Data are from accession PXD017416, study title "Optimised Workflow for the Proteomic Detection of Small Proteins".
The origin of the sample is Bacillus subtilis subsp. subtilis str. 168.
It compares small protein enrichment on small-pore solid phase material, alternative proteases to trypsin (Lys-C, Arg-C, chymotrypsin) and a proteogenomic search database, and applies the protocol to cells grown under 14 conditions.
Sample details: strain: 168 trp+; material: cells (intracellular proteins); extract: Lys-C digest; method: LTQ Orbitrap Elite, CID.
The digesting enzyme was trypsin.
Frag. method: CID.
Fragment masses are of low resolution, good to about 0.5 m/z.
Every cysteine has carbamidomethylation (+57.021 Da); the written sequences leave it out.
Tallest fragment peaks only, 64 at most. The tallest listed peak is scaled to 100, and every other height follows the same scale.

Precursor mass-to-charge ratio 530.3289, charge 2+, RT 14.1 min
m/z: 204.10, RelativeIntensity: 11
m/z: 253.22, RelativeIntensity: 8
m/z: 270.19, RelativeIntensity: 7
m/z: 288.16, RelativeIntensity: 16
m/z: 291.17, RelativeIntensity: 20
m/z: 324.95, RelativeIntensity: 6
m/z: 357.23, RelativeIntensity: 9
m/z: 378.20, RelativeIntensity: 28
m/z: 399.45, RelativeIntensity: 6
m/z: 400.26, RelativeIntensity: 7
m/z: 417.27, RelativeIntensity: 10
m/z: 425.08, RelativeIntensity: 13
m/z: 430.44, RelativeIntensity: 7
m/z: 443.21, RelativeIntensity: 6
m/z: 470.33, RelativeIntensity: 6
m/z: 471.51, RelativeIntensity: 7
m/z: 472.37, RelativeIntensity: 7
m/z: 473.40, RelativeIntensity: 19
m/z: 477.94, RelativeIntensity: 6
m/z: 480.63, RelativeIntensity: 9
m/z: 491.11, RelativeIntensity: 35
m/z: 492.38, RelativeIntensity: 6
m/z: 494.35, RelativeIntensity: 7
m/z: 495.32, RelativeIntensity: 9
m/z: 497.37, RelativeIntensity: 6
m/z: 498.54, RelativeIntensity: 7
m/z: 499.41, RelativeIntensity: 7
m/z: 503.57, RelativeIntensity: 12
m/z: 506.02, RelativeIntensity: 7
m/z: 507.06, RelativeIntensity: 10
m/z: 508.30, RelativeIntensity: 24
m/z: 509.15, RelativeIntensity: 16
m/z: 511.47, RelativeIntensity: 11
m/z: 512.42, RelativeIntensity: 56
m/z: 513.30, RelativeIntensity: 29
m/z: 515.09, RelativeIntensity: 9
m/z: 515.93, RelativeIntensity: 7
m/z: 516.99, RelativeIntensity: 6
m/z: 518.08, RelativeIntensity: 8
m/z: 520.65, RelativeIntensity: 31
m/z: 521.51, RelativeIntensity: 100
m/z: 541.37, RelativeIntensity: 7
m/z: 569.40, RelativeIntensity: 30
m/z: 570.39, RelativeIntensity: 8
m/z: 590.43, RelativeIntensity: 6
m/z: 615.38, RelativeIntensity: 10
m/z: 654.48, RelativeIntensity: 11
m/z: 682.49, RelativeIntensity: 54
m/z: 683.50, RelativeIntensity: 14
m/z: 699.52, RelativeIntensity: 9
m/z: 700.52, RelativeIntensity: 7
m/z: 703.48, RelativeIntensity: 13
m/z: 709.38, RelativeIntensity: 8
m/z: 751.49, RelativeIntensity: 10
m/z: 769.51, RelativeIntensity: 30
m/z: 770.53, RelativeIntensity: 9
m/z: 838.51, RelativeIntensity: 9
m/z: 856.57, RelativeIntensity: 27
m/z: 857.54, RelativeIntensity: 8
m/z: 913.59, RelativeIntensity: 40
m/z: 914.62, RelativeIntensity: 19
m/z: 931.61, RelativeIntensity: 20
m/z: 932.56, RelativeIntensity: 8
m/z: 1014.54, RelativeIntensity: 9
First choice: VTRLVLSSGK
Assignment confidence: 99%
Formula: C46H86N14O14
Calculated mass: 1058.6448 Da
Mass error: -1.5 ppm
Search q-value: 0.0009
Protein match: 2-oxoglutarate dehydrogenase E1 component (odhA, P23129)
Location: 822-831
Organism: Bacillus subtilis
Order not shown by the fragments: V1-T2
Fragment assignments:
- 204.10: y2+
- 291.17: y3+
- 357.23: b3+
- 378.20: y4+
- 430.44: y8++
- 470.33: b4+
- 491.11: y5+
- 521.51: precursor-H2O++
- 541.37: a5+
- 569.40: b5+
- 570.39: b5+ M+1
- 590.43: y6+
- 654.48: a6+
- 682.49: b6+
- 683.50: b6+ M+1
- 703.48: y7+
- 751.49: b7-H2O+
- 769.51: b7+
- 770.53: b7+ M+1
- 838.51: b8-H2O+
- 856.57: b8+
- 857.54: b8+ M+1
- 913.59: b9+
- 914.62: b9+ M+1